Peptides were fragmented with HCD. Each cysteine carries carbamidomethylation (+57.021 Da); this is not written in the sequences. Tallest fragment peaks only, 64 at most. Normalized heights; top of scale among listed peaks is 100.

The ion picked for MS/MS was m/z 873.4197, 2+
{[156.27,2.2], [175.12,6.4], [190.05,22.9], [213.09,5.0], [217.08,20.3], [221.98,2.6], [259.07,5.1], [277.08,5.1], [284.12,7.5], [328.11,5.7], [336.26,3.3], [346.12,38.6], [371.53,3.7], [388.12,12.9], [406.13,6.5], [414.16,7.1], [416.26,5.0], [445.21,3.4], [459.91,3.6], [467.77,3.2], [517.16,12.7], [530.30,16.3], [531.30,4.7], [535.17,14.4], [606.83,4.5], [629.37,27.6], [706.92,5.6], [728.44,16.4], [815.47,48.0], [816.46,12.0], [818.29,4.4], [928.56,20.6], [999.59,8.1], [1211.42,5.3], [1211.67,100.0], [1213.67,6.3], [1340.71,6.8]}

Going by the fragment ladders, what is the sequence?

The 2+ precursor at m/z 873.4197 corresponds to a neutral mass of 1744.825 Da.

y series | from C-terminus | start H2O + H+ (19.018):
y1 175.12: +156.10 = R
y3 416.26: +241.14 = a gap that could be L/I + Q
y4 530.30: +114.04 = N
y5 629.37: +99.07 = V
y6 728.44: +99.07 = V
y7 815.47: +87.03 = S
y8 928.56: +113.09 = L/I
y9 999.59: +71.03 = A
y11 1211.67: +212.08 = a gap that could be D + P
y12 1340.71: +129.04 = E
Subtract the last y ion from the whole peptide (MH+): 405.12 = a gap, left open

b series from the N-terminal end, starting value H+ (1.007):
b1 190.05: +189.04 = M(+15.99) with the terminal +42.01
b2 277.08: +87.03 = S
b3 406.13: +129.05 = E
b4 535.17: +129.04 = E
b? 818.29: +283.12 = a gap that could be P + W

These singly charged ions give only part of the sequence: [Acetyl]-M[Oxidation]SEE[gap 212.08]ALSVVN[gap 241.14]R. Read L as L or I.

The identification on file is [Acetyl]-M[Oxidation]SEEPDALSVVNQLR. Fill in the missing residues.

PD accounts for the 212.08 gap (calc. 212.080).
QL accounts for the 241.14 gap (calc. 241.143).
Whole peptide: calculated 1744.830 Da, measured 1744.825.

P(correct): 0.99
Annotated peaks: y1 175.12 | b1 190.05 | b2-CH4SO 213.09 | int SE 217.08 | b2-H2O 259.07 | b2 277.08 | int PDA 284.12 | int SEE-H2O 328.11 | int SEE 346.12 | b3-H2O 388.12 | b3 406.13 | y3 416.26 | b4-H2O 517.16 | y4 530.30 | b4 535.17 | y5 629.37 | y6 728.44 | y7 815.47 | b7 818.29 | y8 928.56 | y9 999.59 | y11 1211.67 | y12 1340.71